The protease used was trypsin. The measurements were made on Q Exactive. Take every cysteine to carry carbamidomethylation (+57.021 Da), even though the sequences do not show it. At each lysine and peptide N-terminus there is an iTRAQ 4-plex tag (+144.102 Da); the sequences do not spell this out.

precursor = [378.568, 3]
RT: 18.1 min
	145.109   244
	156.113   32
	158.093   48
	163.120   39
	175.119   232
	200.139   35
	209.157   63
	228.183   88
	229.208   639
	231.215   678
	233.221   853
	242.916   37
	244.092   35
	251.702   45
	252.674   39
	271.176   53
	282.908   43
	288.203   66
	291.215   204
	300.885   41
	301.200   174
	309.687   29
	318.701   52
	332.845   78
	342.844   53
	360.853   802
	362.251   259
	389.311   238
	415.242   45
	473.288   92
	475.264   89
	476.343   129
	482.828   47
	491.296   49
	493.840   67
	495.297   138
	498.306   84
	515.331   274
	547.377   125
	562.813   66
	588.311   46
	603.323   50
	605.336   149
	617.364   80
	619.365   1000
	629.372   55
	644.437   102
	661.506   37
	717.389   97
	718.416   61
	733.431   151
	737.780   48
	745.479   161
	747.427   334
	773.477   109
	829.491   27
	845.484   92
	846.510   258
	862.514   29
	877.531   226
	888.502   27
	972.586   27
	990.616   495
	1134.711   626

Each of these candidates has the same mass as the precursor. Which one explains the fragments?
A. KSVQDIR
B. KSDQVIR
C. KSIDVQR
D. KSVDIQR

Choice B, KSDQVIR. Matched b and y ions stand at 5 for A, 8 for B, 4 for C and 4 for D.

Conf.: confident
Fragment matches:
ion	m/z
whole tag	145.109
y1-NH3	158.093
y1	175.119
b1++	209.157
b2++	252.674
y2-NH3	271.176
y2	288.203
a1	389.311
b5-NH3++	415.242
a2	476.343
y4-NH3	498.306
y4	515.331
b3	619.365
y6	717.389
b4	747.427